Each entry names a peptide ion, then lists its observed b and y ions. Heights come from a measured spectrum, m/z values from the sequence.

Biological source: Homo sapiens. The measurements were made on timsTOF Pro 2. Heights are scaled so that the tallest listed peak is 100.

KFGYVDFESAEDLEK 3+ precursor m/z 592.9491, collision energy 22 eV
493.735 100 b8(2+)
496.255 73 b4
534.248 94 y9(2+)
537.251 61 b9(2+)
591.762 79 y10(2+)
633.309 57 y5
704.346 64 y6
710.351 59 b6
791.378 45 y7
857.419 82 b7
920.421 26 y8
986.462 37 b8
1067.489 56 y9

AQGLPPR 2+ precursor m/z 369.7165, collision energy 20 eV
272.172 45 y2
369.224 46 y3
370.208 61 b4
467.261 57 b5
539.330 100 y5
564.314 32 b6
667.389 89 y6

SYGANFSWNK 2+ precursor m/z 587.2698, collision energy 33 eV
308.124 100 b3
447.235 19 y3
493.204 68 b5
534.267 88 y4
681.336 75 y5
795.378 38 y6
866.416 38 y7
923.437 95 y8
1027.427 21 b9

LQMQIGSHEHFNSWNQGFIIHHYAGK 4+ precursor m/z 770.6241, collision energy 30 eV
242.150 100 b2
373.190 42 b3
575.294 43 y5
581.277 56 b10(2+)
671.354 21 b6
712.353 46 y6
825.437 50 y7
938.521 18 y8

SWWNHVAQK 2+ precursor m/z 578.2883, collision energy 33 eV
274.119 27 b2
346.208 48 y3
445.277 31 y4
460.198 33 b3
574.241 20 b4
582.336 39 y5
696.379 40 y6
711.300 45 b5
810.368 33 b6
881.405 12 b7
882.458 100 y7
1009.464 36 b8

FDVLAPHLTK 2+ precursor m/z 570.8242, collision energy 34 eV
263.103 48 b2
361.245 39 y3
362.171 35 b3
498.303 24 y4
595.356 100 y5
666.393 44 y6
779.477 62 y7
878.546 32 y8
993.573 22 y9

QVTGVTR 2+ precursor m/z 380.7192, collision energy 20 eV
228.134 28 b2
276.167 51 y2
329.182 20 b3
375.235 26 y3
432.257 19 y4
533.304 100 y5
632.373 21 y6

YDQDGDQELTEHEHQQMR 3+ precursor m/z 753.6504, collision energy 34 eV
306.159 39 y2
407.156 45 b3
434.218 41 y3
483.222 94 y7(2+)
522.183 87 b4
598.267 55 y9(2+)
654.809 47 y10(2+)
694.232 34 b6
699.336 33 y5
783.360 45 y12(2+)
822.290 33 b7
828.378 28 y6
840.873 51 y13(2+)
869.384 53 y14(2+)
926.898 68 y15(2+)
965.437 80 y7
990.927 100 y16(2+)
1048.440 56 y17(2+)
1195.527 30 y9

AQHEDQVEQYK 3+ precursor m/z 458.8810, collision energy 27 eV
233.606 12 b4(2+)
291.119 24 b5(2+)
310.176 23 y2
337.162 17 b3
355.149 33 b6(2+)
438.235 31 y3
466.204 18 b4
469.204 23 b8(2+)
533.233 14 b9(2+)
567.277 100 y4
581.231 38 b5
588.270 20 y9(2+)
652.299 18 y10(2+)
666.346 54 y5
709.290 58 b6
794.404 15 y6
808.358 11 b7
909.431 13 y7
937.401 11 b8
1038.474 14 y8

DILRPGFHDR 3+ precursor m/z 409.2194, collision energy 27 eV
364.677 19 y6(2+)
400.227 36 b7(2+)
427.205 16 y3
442.728 100 y7(2+)
498.303 19 b4
499.270 76 y8(2+)
555.812 32 y9(2+)
574.273 25 y4
728.347 25 y6
799.446 28 b7

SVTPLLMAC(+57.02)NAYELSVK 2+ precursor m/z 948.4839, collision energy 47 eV
498.292 35 b5
738.403 69 y6
1083.514 100 y9
1154.551 43 y10
1285.592 37 y11
1608.812 7 y14